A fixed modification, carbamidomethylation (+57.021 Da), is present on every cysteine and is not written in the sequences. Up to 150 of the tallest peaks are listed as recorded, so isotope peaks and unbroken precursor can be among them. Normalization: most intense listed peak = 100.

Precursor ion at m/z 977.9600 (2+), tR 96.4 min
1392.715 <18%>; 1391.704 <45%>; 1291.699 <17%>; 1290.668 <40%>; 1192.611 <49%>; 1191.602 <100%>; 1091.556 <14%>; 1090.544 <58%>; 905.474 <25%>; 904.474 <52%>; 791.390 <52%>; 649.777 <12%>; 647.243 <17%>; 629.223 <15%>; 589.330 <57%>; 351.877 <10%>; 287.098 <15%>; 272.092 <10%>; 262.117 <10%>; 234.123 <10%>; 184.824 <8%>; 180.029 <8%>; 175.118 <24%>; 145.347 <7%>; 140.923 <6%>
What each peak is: [(175.12, "y1"), (589.33, "y5"), (791.39, "y7"), (904.47, "y8"), (1090.54, "y9"), (1191.60, "y10"), (1290.67, "y11"), (1391.70, "y12"), (287.10, "b3"), (234.12, "int NF-CO"), (262.12, "int NF"), (905.47, "y8 iso1"), (1091.56, "y9 iso1"), (1192.61, "y10 iso1"), (1392.72, "y12 iso1")]
Assignment: GDNFETVTWLSDSEVVR selected as M+1 (0.85)
Elemental formula: C85H128N22O31
Theoretical neutral mass: 1952.9116 Da
Matched intensity: 84%
Bonds covered: 9 of 16
Order not shown by the fragments: G1-N3, F4-E5, S11-D12, S13-V16

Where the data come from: Material from Homo sapiens was analysed. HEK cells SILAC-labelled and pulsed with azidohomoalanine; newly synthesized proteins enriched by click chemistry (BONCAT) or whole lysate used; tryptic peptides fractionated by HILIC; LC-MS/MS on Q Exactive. Conditions of this sample: material: cultured cells; fraction: HILIC fraction 12. Enzyme used for proteolysis: trypsin. Fragmentation was carried out by HCD.